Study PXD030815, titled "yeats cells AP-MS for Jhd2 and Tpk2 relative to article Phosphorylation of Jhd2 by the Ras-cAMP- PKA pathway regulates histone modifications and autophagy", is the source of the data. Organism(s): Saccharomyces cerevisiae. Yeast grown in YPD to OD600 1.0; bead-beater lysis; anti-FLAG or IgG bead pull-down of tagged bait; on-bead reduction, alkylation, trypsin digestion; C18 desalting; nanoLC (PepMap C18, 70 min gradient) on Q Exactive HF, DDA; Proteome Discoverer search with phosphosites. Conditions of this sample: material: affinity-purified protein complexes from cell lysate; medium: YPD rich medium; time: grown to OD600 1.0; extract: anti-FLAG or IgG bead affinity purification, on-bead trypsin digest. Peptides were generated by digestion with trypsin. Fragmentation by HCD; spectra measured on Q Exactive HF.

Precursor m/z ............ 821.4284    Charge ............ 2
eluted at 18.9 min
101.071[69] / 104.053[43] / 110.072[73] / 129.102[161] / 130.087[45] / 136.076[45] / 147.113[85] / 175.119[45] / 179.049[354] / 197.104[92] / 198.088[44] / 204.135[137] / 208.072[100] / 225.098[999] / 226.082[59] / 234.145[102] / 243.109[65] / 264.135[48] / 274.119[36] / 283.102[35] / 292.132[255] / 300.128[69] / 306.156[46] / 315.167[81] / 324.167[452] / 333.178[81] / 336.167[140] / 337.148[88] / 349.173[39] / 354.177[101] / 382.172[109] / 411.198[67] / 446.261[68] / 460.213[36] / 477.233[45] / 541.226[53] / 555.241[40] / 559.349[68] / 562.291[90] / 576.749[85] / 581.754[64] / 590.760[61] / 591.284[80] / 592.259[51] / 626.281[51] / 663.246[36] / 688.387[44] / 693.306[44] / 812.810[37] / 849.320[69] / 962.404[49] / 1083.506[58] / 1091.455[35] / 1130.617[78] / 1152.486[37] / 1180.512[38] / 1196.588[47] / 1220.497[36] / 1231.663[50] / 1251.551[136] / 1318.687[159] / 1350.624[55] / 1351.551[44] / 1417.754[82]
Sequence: SHVSTGGGASLELLEGK [almost certain, 99%]
Modified residues: none; Elemental formula: C69H116N20O26; Monoisotopic mass: 1640.8370 Da; Precursor error: +3.2 ppm; Bond coverage: 9 of 16
Ions assigned: imm(H) = 110.072; y1-18 = 129.102; y1-17 = 130.087; y1 = 147.113; a2 = 197.104; y2 = 204.135; b2 = 225.098; int. GGGA = 243.109; b3-18 = 306.156; y3-18 = 315.167; b3 = 324.167; y3 = 333.178; b4 = 411.198; y4 = 446.261; y5 = 559.349; y6 = 688.387; b12 = 1083.506; b13 = 1196.588; y13 = 1231.663; y14 = 1318.687; y15 = 1417.754